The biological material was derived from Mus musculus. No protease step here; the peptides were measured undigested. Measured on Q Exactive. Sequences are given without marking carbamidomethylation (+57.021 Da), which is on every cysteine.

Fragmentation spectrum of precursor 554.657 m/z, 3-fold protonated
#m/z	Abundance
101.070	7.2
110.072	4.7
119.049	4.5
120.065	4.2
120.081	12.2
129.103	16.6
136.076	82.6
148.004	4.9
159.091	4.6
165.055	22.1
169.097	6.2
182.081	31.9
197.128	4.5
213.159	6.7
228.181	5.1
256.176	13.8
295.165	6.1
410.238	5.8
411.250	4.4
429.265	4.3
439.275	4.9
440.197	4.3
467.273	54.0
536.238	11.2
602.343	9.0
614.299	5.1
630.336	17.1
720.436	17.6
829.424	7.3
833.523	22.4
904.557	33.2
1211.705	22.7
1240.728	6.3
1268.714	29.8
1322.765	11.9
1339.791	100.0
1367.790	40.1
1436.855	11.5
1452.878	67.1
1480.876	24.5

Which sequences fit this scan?
RVPNYQALLRGVLY, almost certain

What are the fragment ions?
101.070 (Imm-Q); 120.081 (b2-NH3++); 136.076 (Imm-Y); 182.081 (y1); 197.128 (int VP); 213.159 (int VL); 228.181 (a2); 256.176 (b2); 295.165 (y2); 439.275 (a4); 467.273 (b4); 602.343 (a5); 630.336 (b5); 720.436 (y6); 829.424 (b7); 833.523 (y7); 904.557 (y8); 1211.705 (b10); 1240.728 (a11); 1268.714 (b11); 1339.791 (a12); 1367.790 (b12); 1452.878 (a13); 1480.876 (b13)

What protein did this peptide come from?
Collagen alpha-1(VI) chain (Col6a1, Q04857), residues 1002 to 1015.

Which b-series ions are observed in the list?
b2, b4, b5, b7, b10, b11, b12 and b13.

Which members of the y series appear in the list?
y1, y2, y6, y7 and y8.

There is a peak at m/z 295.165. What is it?
m/z 295.165 is labelled y2, which refers to the last 2 residues (LY), charge 1+.